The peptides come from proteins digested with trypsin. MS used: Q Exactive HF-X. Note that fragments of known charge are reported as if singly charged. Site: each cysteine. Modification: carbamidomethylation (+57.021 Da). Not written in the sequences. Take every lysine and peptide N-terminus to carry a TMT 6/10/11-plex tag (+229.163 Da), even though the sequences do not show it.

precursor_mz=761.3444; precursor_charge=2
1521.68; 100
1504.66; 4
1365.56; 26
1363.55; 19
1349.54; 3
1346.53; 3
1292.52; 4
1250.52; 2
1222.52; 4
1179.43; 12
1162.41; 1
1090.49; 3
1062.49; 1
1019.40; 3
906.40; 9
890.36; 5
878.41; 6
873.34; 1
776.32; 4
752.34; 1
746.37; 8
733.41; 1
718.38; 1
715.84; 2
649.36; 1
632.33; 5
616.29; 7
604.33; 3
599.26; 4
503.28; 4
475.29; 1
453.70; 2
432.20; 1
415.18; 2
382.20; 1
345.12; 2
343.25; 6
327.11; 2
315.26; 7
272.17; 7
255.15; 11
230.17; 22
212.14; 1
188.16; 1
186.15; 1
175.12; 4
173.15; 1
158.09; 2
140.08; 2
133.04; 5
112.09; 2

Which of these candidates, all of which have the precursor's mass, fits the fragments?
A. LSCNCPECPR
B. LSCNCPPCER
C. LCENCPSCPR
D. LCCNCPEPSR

Chosen: C (LCENCPSCPR). The b and y ion matches total 7 for A, 3 for B, 15 for C and 5 for D.

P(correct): 99%
Explained peaks: y1 = 175.12, y2 = 272.17, y3 = 432.20, y5 = 616.29, y6 = 776.32, y7 = 890.36, y8 = 1019.40, y9 = 1179.43, b1 = 343.25, b2 = 503.28, b3 = 632.33, b4 = 746.37, b5 = 906.40, b7 = 1090.49, b8 = 1250.52, y1-NH3 = 158.09, y2-NH3 = 255.15, y3-NH3 = 415.18, y5-NH3 = 599.26, y7-NH3 = 873.34, y9-NH3 = 1162.41, a1 = 315.26, a2 = 475.29, a3 = 604.33, a4 = 718.38, a5 = 878.41, a7 = 1062.49, a8 = 1222.52, parent-H2O(2+) = 752.34, parent = 1521.68, internal-CPS-H2O = 327.11, internal-CPS = 345.12, Imm-R-NH3 = 112.09, Imm-C(cam) = 133.04, intact tag = 230.17